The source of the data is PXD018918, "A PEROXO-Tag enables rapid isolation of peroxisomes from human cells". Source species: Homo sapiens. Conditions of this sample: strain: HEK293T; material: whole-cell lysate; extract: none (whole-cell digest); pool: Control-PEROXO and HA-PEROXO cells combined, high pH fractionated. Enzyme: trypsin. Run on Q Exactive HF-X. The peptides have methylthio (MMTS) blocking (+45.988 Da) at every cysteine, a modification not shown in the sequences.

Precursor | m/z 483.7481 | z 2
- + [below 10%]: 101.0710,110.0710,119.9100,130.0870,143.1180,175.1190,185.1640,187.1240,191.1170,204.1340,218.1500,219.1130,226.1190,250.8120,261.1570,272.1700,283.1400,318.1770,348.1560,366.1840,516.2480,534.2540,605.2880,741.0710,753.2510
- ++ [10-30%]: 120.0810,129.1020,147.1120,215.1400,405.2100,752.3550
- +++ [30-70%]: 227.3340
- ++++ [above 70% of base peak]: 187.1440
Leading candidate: TLFAESGNK, confident
PTMs: none
Monoisotopic mass: 965.4818 Da
Intensity explained: 68%
Bond coverage: 7 of 8
Source protein: Acylglycerol kinase, mitochondrial (AGK, Q53H12)
Order not fixed by the main ion series: T1-L2
Identified fragments:
  120.0810 Imm-F
  129.1020 y1-H2O
  130.0870 y1-NH3
  147.1120 y1
  187.1440 a2
  191.1170 internal FA-CO
  215.1400 b2
  219.1130 internal FA
  261.1570 y2
  318.1770 y3
  348.1560 internal FAE
  405.2100 y4
  516.2480 y5-H2O
  534.2540 y5
  605.2880 y6
  752.3550 y7